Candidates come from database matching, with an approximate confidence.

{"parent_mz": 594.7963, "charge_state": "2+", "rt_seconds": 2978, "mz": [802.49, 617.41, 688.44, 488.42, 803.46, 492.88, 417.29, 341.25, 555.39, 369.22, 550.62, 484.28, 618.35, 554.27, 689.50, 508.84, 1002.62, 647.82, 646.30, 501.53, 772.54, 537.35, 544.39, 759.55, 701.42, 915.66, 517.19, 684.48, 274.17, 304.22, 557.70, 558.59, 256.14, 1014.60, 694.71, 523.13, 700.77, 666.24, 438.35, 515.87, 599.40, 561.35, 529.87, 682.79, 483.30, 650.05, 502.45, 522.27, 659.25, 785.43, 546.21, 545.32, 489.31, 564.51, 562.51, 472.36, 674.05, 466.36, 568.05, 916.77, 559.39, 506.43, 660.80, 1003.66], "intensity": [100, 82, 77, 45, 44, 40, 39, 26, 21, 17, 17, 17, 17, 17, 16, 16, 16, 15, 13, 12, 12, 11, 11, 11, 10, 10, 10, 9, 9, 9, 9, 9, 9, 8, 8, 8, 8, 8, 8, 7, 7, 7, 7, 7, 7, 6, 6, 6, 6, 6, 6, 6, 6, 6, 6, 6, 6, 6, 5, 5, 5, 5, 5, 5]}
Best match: ADSLNAEALER
Assignment confidence: very high, 99%
Close rivals: none
Formula: C48H81N15O20 | Monoisotopic mass: 1187.5782 Da | Mass error: -0.2 ppm | Matched intensity: 68% | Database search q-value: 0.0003 | Stretches of unproven order: A1-D2
Explained peaks:
802.49  y7
617.41  y5
688.44  y6
488.42  y4
803.46  y7 isotope
492.88  y9-H2O++
417.29  y3
555.39  b6-NH3
369.22  b4-H2O
484.28  b5-NH3
618.35  y5 isotope
554.27  b6-H2O
689.50  y6 isotope
1002.62  y9
772.54  b8
544.39  a6
701.42  b7
915.66  y8
274.17  b3
304.22  y2
256.14  b3-H2O
1014.60  b10
599.40  y5-H2O
483.30  b5-H2O
785.43  y7-NH3
489.31  y4 isotope
916.77  y8 isotope
1003.66  y9 isotope

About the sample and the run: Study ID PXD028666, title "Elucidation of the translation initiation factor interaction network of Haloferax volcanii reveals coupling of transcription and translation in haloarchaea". Taxon: Haloferax volcanii. Conditions of this sample: material: cytoplasmic extract, nickel affinity eluate; extract: His6-tag co-affinity isolation, tryptic digest. The digest was prepared with trypsin. The instrument in this experiment was LTQ Orbitrap Velos; ions were fragmented by CID. Expect fragment mass errors of up to 0.5 m/z.